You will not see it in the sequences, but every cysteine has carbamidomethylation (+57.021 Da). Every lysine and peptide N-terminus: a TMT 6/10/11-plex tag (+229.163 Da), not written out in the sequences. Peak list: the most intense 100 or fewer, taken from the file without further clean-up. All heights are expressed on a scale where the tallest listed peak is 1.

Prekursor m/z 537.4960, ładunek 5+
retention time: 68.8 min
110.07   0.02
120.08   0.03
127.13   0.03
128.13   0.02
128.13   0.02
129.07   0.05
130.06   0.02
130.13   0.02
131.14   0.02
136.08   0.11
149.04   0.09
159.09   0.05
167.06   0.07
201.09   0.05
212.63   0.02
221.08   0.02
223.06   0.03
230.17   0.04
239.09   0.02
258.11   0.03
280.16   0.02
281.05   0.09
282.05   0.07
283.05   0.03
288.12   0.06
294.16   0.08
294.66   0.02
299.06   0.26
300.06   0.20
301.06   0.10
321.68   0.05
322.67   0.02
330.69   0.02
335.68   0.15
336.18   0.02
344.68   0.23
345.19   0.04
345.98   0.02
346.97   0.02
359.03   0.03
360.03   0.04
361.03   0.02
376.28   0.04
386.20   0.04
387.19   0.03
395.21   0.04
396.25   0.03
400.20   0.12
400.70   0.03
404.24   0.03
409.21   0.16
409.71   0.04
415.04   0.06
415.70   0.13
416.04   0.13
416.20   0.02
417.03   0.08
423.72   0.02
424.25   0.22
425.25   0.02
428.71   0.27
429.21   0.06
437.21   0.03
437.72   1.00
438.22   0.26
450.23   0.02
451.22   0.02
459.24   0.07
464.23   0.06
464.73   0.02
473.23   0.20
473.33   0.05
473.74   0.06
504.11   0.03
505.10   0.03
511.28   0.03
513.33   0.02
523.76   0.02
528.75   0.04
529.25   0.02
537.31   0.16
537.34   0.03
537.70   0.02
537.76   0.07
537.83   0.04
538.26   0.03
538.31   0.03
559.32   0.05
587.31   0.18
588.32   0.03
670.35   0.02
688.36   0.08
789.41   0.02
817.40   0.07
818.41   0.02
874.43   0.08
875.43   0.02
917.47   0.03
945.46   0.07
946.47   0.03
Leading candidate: AHAVAQVDAWQQLQTFFHK (confidence 0.90)
Chemical formula: C119[13C]8H189N31[15N]2O31 | Calculated monoisotopic mass: 2682.4436 Da | Precursor error: -0.0 ppm | Matched intensity: 5% | Bonds covered: 4 of 18 | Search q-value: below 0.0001 | Source protein: Acyl-coenzyme A thioesterase 2, mitochondrial (Acot2, Q9QYR9) | Position in protein: 429-447 | Species: Mus musculus | Neutral mass: 2682.444 Da
Labelled peaks: imm(H) at 110.07, imm(F) at 120.08, tag reporter at 127.13, tag reporter at 128.13, tag reporter at 128.13, tag reporter at 130.13, tag reporter at 131.14, imm(W) at 159.09, whole tag at 230.17, y1 at 376.28, b6++ at 404.24, b8++ at 511.28, y2 at 513.33

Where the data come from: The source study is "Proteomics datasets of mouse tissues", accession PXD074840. organism=Mus musculus. Sample details: strain: C57BL/6N; sex: male and female mixed in TMT set. The peptides result from digestion with trypsin. Instrument: Orbitrap Exploris 240, HCD.